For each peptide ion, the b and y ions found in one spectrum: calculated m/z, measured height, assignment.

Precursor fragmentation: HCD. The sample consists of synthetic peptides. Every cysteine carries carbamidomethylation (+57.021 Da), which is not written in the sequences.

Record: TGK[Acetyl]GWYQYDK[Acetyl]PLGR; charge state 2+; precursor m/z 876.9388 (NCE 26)
175.119	60	y1
232.140	190	y2
329.182	360	b3
345.224	30	y3
386.203	180	b4
442.277	949	y4
572.283	240	b5
591.301	20	y9²⁺
612.383	370	y5
727.410	310	y6
735.346	120	b6
797.904	130	y12²⁺
826.415	30	y13²⁺
863.405	100	b7
890.473	529	y7
1018.532	689	y8
1026.468	30	b8
1141.495	90	b9
1181.595	999	y9
1311.600	130	b10
1367.674	270	y10
1424.696	679	y11

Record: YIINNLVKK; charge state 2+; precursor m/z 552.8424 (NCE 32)
147.113	482	y1
275.208	176	y2
277.155	376	b2
374.276	82	y3
414.769	129	y7²⁺
471.311	106	y8²⁺
601.403	71	y5
715.446	364	y6
828.530	999	y7
941.614	94	y8

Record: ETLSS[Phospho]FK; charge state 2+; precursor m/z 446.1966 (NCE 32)
147.113	999	y1
231.098	150	b2
294.181	669	y2
331.151	140	y5²⁺
461.180	220	y3
548.212	410	y4
661.296	290	y5
762.343	80	y6

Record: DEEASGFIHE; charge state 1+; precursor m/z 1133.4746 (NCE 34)
245.077	90	b2
285.119	999	y2
374.119	130	b3
398.203	210	y3
445.157	100	b4
532.189	30	b5
545.272	50	y4
589.210	110	b6
602.293	80	y5
689.325	80	y6
736.278	140	b7
760.362	50	y7
849.362	40	b8
889.405	20	y8
986.421	70	b9
1018.448	20	y9

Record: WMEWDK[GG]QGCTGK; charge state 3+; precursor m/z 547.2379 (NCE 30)
147.113	100	y1
204.134	200	y2
305.182	210	y3
318.127	120	b2
446.719	140	y7²⁺
447.170	60	b3
465.213	130	y4
495.711	30	b6²⁺
522.234	999	y5
597.272	370	y9²⁺
650.293	360	y6
661.793	110	y10²⁺
727.314	170	y11²⁺
748.276	60	b5
892.431	80	y7
990.414	40	b6
1007.457	130	y8
1193.537	40	y9

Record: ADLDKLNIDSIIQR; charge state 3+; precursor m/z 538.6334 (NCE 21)
175.119	70	y1
187.071	569	b2
208.634	80	y3²⁺
265.176	70	y4²⁺
300.155	100	b3
303.178	220	y2
308.692	110	y5²⁺
366.206	100	y6²⁺
385.706	100	b7²⁺
415.182	40	b4
416.262	999	y3
422.748	70	y7²⁺
442.248	100	b8²⁺
479.769	10	y8²⁺
499.761	330	b9²⁺
529.346	230	y4
543.277	210	b5
599.819	40	b11²⁺
600.359	70	y10²⁺
616.378	539	y5
656.361	60	b6
657.872	440	y11²⁺
714.414	999	y12²⁺
731.405	400	y6
770.404	280	b7
771.928	220	y13²⁺
844.489	30	y7
883.488	70	b8
958.532	10	y8
998.515	50	b9
1085.547	80	b10
1198.631	30	b11

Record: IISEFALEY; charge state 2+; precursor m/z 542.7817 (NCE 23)
182.081	999	y1
227.175	190	b2
311.124	160	y2
424.208	70	y3
590.318	60	b5
661.356	350	b6
774.440	220	b7
903.482	340	b8

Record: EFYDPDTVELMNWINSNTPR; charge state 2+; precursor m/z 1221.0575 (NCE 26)
175.119	30	y1
272.172	480	y2
277.118	210	b2
373.219	200	y3
440.182	60	b3
487.262	120	y4
555.209	190	b4
574.294	330	y5
688.337	819	y6
767.288	50	b6
801.421	460	y7
868.336	180	b7
943.957	999	y16²⁺
967.404	460	b8
987.501	390	y8
1001.470	120	y17²⁺
1083.002	150	y18²⁺
1096.447	170	b9
1101.544	719	y9
1209.531	220	b10
1232.584	629	y10
1340.572	120	b11
1345.668	380	y11
1454.614	30	b12
1474.711	519	y12
1573.779	130	y13
1674.827	20	y14
1886.906	30	y16

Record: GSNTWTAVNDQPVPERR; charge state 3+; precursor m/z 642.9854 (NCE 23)
145.061	30	b2
166.114	20	y2²⁺
259.104	20	b3
331.220	20	y2
360.151	130	b4
441.251	100	y7²⁺
546.231	50	b5
555.786	60	y9²⁺
605.320	130	y10²⁺
640.839	290	y11²⁺
647.278	20	b6
691.363	999	y12²⁺
784.402	659	y13²⁺
834.926	220	y14²⁺
881.495	20	y7
891.948	60	y15²⁺

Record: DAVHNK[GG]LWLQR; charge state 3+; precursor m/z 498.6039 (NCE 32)
175.119	220	y1
187.071	100	b2
301.674	30	y4²⁺
303.178	160	y2
358.216	10	y5²⁺
390.193	50	b6²⁺
416.262	549	y3
423.199	70	b4
446.735	30	b7²⁺
479.285	10	y6²⁺
537.242	80	b5
539.775	20	b8²⁺
596.317	40	b9²⁺
602.341	999	y4
604.836	150	y8²⁺
654.370	90	y9²⁺
689.889	20	y10²⁺
715.425	180	y5
779.379	100	b6
892.464	70	b7
957.563	30	y6
1071.606	70	y7